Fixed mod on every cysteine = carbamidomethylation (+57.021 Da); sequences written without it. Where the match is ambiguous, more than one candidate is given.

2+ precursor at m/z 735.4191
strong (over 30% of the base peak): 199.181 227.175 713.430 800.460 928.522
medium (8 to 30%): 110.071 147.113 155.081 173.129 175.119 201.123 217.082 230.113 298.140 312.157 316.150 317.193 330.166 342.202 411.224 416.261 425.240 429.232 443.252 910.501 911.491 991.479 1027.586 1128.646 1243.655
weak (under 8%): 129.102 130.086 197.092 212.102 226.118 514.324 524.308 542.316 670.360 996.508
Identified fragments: y1 175.119, y3 317.193, y4 416.261, y7 713.430, y8 800.460, y9 928.522, y10 1027.586, y11 1128.646, y12 1243.655, b2 227.175, b3 342.202, b4 443.252, b5 542.316, y9-H2O 910.501, y9-NH3 911.491, y13-NH3++ 670.360, b4-H2O 425.240, b5-H2O 524.308, a2 199.181, a5 514.324, int TV-CO 173.129, int TV 201.123, int DT 217.082, int DTV-H2O 298.140, int LDT-H2O 312.157, int DTV 316.150, int LDT 330.166, int LDTV 429.232
Proposed sequence: LLDTVQSPTVVAAR
Reliability: very high
Close rivals: none found
Chemical formula: C64H112N18O21
Calculated monoisotopic mass: 1468.8249 Da
Precursor mass error: -0.9 ppm
Protein match: Apovitellenin-1 (LOC100227541, H0ZT64)
Location: 61-74
Cleavage: one end was not made by the enzyme

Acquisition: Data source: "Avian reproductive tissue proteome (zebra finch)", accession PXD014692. Sample source (organism): Taeniopygia guttata. Sample conditions: run type: fraction series; extract: RIPA buffer protein extract, SDS-PAGE in-gel tryptic digest. The proteins underwent trypsin digestion. Instrument = Q Exactive; fragmentation = HCD.